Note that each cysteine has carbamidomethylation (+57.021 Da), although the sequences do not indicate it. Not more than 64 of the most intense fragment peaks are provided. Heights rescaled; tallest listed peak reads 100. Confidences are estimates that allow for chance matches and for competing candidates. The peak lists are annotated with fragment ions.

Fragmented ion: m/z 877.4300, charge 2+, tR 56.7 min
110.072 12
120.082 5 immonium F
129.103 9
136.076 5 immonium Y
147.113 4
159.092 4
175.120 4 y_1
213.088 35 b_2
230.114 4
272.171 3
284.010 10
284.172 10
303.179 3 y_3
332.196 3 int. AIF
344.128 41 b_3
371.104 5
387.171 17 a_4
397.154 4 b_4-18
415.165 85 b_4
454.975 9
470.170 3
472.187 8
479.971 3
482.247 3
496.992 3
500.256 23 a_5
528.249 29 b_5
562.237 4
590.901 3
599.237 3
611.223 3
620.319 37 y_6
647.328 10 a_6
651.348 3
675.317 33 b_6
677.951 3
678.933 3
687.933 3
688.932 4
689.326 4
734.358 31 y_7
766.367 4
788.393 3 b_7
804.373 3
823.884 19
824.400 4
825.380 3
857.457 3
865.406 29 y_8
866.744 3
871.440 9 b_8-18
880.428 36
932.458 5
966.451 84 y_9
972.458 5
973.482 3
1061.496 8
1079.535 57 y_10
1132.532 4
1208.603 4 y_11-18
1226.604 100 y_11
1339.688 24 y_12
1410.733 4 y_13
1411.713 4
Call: PDMAIFITMNPGYAGR
Assignment confidence: almost certain
Mass error: +7.2 ppm
Source protein: Cytoplasmic dynein 1 heavy chain 1 (DYNC1H1, Q14204)
Taxon: Homo sapiens

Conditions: The sample material stems from Homo sapiens. Fragmentation mode: HCD.